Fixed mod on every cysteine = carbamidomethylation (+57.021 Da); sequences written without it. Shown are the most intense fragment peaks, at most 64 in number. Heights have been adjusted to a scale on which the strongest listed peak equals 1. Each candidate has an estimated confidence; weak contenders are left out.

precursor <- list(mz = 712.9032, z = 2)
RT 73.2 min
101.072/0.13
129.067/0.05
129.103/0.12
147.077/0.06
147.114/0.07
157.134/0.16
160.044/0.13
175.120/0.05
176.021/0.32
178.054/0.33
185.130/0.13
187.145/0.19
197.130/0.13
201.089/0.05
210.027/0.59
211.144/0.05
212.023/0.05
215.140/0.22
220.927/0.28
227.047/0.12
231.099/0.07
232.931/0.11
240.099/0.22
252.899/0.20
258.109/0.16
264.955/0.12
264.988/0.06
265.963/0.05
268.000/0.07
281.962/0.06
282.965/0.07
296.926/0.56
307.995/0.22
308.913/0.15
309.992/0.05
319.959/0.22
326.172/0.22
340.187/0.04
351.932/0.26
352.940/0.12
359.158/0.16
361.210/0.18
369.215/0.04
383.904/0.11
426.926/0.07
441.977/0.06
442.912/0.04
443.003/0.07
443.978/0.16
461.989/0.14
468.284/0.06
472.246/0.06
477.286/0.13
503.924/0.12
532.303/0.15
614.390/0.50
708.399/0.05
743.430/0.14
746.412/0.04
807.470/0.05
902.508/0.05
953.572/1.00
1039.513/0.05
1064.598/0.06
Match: ITEQPLEPSIAVK
Match probability: 90%
Calculated monoisotopic mass: 1423.7922 Da | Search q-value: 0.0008 | Neutral mass: 1423.792 Da
Labelled peaks: 953.572 = y9, 614.390 = y6, 326.172 = b3-H2O, 215.140 = b2, 187.145 = a2, 359.158 = internal TEQ, 532.303 = y10-H2O++, 743.430 = y7, 197.130 = b2-H2O, 101.072 = imm(Q), 477.286 = y9++, 129.103 = y1-H2O, 147.114 = y1, 1064.598 = y10-NH3, 468.284 = y9-H2O++, 472.246 = b4, 369.215 = internal PSIA, 340.187 = internal PLE

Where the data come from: The digesting enzyme was trypsin. The mass spectrometer used for acquisition was Q Exactive.